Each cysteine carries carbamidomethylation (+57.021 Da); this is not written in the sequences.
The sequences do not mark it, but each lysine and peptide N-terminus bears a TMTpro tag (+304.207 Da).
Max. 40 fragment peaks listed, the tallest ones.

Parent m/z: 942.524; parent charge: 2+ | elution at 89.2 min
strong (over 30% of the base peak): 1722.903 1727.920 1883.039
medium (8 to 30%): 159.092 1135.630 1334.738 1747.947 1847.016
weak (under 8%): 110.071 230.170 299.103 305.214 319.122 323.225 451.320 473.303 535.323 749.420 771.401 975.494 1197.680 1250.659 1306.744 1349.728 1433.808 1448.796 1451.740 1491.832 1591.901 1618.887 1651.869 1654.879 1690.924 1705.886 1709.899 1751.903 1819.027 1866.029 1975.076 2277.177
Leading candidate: MVVDSAYEVIK, carrying a sodium ion in place of a proton (+21.982 Da) at an undetermined site
Assignment confidence: 0.40
Fragment annotation:
451.320: y1
1135.630: y7
1250.659: y8
1349.728: y9
1448.796: y10
535.323: b2
749.420: b4
305.214: whole tag

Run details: Material from Rattus norvegicus was analysed. Recorded for this sample: material: hippocampus; time: young adult (8 weeks old at start); tmt mix: ethanol gavage and water gavage rats; fraction: 4. Peptides were generated by digestion with trypsin. Recorded on Q Exactive HF.